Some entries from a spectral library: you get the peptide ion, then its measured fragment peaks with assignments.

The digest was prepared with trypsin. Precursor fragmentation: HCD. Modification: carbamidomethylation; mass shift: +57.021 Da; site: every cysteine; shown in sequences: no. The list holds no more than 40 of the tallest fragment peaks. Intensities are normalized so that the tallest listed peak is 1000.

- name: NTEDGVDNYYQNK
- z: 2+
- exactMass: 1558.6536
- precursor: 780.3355
n, MZ, intensity, Annotation
1, 154.202, 320, 
2, 171.077, 336, 
3, 188.104, 896, a2
4, 198.088, 670, b2-H2O
5, 201.124, 410, 
6, 215.001, 269, 
7, 216.098, 1000, b2
8, 229.117, 381, 
9, 252.167, 319, 
10, 261.158, 499, y2
11, 369.112, 282, 
12, 389.209, 379, y3
13, 416.087, 325, 
14, 476.245, 375, 
15, 552.278, 625, y4
16, 796.026, 292, 
17, 918.430, 378, 
18, 944.413, 889, y7
19, 1017.516, 356, 
20, 1100.497, 437, y9
21, 1131.552, 428, 
22, 1215.539, 691, y10
23, 1369.987, 351, 
Reliability: 99%

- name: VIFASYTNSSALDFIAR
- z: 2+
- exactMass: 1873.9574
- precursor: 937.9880
n, MZ, intensity, Annotation
1, 175.119, 464, y1
2, 181.098, 202, 
3, 185.165, 1000, a2
4, 213.160, 974, b2
5, 219.113, 271, FA internal
6, 246.157, 240, y2
7, 251.104, 168, SY internal
8, 288.136, 167, FAS-H2O internal
9, 288.204, 385, 
10, 306.145, 223, FAS internal
11, 322.189, 190, 
12, 352.161, 319, 
13, 360.229, 252, b3
14, 431.266, 175, b4
15, 506.308, 349, y4
16, 605.377, 215, 
17, 621.343, 219, y5
18, 805.460, 245, y7
19, 892.484, 439, y8
20, 921.412, 186, 
21, 949.501, 211, 
22, 979.539, 528, y9
23, 980.530, 239, 
24, 1063.585, 344, 
25, 1093.576, 550, y10
26, 1094.565, 501, 
27, 1177.602, 349, y11-NH3
28, 1178.621, 694, 
29, 1179.606, 167, 
30, 1194.612, 1000, y11
31, 1196.643, 212, 
32, 1277.690, 377, 
33, 1357.662, 675, y12
34, 1405.745, 264, 
35, 1406.741, 841, 
36, 1444.703, 806, y13
37, 1505.801, 288, 
38, 1515.739, 356, y14
39, 1516.740, 378, b14
40, 1662.818, 316, y15
Reliability: 99%

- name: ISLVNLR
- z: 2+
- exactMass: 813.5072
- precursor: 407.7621
n, MZ, intensity, Annotation
1, 86.097, 1000, imm L/I
2, 87.056, 12, imm N
3, 110.072, 30, 
4, 120.081, 73, 
5, 129.102, 36, 
6, 130.087, 19, 
7, 136.076, 24, 
8, 147.113, 40, 
9, 173.129, 136, a2
10, 175.119, 58, y1
11, 183.114, 24, b2-H2O
12, 185.165, 22, 
13, 187.144, 59, 
14, 197.129, 11, 
15, 199.181, 19, 
16, 200.140, 13, 
17, 201.124, 101, b2
18, 215.140, 11, 
19, 220.635, 19, 
20, 233.164, 22, 
21, 255.146, 18, 
22, 269.161, 47, 
23, 271.177, 10, y2-NH3
24, 285.135, 26, 
25, 288.202, 32, y2
26, 296.197, 26, b3-H2O
27, 385.223, 27, y3-NH3
28, 402.246, 82, y3
29, 403.244, 14, 
30, 440.264, 96, 
31, 501.315, 155, y4
32, 537.317, 32, 
33, 570.266, 22, 
34, 587.302, 24, 
35, 614.400, 245, y5
36, 683.433, 28, 
37, 684.417, 14, 
38, 700.393, 12, 
39, 701.432, 489, y6
40, 711.422, 14, 
Reliability: 99%